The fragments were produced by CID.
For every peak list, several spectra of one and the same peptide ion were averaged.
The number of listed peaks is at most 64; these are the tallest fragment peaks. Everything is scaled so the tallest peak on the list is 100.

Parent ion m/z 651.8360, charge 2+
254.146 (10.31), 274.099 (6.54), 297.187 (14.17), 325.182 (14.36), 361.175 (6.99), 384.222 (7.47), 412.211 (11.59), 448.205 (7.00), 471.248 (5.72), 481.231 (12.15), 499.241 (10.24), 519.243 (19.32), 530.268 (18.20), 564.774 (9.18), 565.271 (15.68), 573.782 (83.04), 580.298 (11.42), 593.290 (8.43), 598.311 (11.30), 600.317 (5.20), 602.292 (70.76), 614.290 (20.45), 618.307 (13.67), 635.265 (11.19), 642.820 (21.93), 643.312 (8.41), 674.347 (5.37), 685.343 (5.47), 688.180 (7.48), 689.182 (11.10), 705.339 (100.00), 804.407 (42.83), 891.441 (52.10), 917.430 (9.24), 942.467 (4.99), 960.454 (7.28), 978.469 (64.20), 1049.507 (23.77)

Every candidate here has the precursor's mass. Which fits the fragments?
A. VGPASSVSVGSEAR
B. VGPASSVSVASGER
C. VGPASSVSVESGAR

B.

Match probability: 99%
Assigned peaks: y3 = 361.18; y4 = 448.21; y5 = 519.24; y6 = 618.31; y7 = 705.34; y8 = 804.41; y9 = 891.44; y10 = 978.47; y11 = 1049.51; y12++ = 573.78; y13++ = 602.29; b3 = 254.15; b4 = 325.18; b5 = 412.21; b6 = 499.24; b7 = 598.31; b8 = 685.34; b11 = 942.47; y10-H2O = 960.45; y12-H2O++ = 564.77; y12-NH3++ = 565.27; y13-H2O++ = 593.29; b6-H2O = 481.23; b7-H2O = 580.30; a4 = 297.19; a5 = 384.22; a6 = 471.25; prec-H2O++ = 642.82; prec-NH3++ = 643.31; int. SGE = 274.10